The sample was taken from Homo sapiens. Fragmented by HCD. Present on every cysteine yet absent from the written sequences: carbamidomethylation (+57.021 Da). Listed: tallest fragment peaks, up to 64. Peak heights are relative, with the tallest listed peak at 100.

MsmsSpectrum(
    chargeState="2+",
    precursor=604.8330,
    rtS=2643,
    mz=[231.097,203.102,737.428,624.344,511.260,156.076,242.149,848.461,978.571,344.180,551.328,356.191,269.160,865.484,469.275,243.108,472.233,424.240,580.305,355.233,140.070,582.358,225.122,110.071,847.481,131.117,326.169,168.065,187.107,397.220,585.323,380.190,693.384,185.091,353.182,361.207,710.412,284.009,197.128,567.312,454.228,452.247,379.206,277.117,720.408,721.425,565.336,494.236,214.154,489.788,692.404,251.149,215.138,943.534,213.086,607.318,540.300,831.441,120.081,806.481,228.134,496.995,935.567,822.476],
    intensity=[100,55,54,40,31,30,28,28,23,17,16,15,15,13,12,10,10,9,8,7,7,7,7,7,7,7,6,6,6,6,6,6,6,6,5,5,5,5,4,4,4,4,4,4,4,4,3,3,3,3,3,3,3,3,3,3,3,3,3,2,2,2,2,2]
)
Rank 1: TELQLLNQLH (0.99)
PTMs: none
Calculated mass: 1207.6561 Da
Precursor error: -3.8 ppm
Share of listed intensity explained: 78%
Observed mass: 1207.651 Da
Fragment matches:
ion	m/z
immonium H	110.071
y1	156.076
a2	203.102
b2-H2O	213.086
internal LQ-CO	214.154
internal LN	228.134
b2	231.097
internal LQ	242.149
internal NQ	243.108
y2-H2O	251.149
y2	269.160
b3-H2O	326.169
b3	344.180
internal LQL	355.233
internal LNQ	356.191
y3-H2O	379.206
y3-NH3	380.190
y3	397.220
b4-H2O	454.228
internal QLLN	469.275
b4	472.233
y8²⁺	489.788
y4-NH3	494.236
y4	511.260
b5-H2O	567.312
b5	585.323
y5-NH3	607.318
y5	624.344
y6-NH3	720.408
y6	737.428
y7-NH3	848.461
y7	865.484
y8	978.571